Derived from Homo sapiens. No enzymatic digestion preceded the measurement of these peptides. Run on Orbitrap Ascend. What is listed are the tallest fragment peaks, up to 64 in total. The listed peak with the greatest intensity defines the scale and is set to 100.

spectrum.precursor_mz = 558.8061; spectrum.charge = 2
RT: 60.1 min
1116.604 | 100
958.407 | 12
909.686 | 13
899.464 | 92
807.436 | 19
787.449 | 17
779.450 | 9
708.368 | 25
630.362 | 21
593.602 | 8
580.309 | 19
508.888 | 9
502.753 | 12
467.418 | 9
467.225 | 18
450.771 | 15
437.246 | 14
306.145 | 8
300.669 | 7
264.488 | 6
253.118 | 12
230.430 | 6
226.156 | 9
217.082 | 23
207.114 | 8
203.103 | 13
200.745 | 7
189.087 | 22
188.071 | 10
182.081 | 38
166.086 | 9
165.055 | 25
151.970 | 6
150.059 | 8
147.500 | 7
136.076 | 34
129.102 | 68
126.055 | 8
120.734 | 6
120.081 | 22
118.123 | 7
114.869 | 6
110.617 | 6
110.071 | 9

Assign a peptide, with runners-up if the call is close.
SEIHLQVKY
Conf.: confident
Alternative assignments: none

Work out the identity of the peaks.
182.081: y(1)
787.449: y(6)
450.771: y(7)^2
217.082: b(2)
467.225: b(4)
580.309: b(5)
708.368: b(6)
807.436: b(7)
189.087: a(2)
1116.604: parent
110.071: Imm-H
136.076: Imm-Y

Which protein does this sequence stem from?
Sialoadhesin (SIGLEC1, Q9BZZ2), residues 228 to 236.